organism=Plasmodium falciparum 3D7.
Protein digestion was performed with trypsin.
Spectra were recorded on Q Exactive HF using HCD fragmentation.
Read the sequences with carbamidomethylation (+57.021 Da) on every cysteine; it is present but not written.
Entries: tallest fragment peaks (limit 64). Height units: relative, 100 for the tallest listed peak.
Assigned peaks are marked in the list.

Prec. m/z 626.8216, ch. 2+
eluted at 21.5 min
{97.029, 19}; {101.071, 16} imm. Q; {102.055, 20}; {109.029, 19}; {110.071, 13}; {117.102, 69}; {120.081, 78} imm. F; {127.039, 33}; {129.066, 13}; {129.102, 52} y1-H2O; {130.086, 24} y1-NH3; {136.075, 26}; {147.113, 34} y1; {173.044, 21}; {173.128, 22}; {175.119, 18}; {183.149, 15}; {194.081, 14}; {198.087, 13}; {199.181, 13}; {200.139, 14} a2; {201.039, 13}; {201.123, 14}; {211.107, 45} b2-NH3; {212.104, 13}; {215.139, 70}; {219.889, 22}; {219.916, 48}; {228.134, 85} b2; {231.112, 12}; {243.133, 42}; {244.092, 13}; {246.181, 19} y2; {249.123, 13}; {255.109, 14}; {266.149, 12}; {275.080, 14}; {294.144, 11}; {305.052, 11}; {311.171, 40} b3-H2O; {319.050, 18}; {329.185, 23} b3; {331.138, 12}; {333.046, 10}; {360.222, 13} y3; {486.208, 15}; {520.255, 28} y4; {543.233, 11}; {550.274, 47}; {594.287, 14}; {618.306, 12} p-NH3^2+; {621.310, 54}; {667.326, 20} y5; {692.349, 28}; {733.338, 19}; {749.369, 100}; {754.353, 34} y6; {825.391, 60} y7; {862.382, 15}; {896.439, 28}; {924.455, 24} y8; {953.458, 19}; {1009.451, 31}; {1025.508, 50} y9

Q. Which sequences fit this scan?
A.
#1 VQTVASFCNVK [0.99]

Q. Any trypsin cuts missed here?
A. None were missed.

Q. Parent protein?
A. Elongation factor 1-gamma, putative (PF3D7_1338300, A0A5K1K967), residues 17 to 27.

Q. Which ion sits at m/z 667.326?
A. That peak, m/z 667.326, is y5: the last 5 residues (FCNVK), charge 1+.

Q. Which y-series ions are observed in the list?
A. y1, y2, y3, y4, y5, y6, y7, y8 and y9.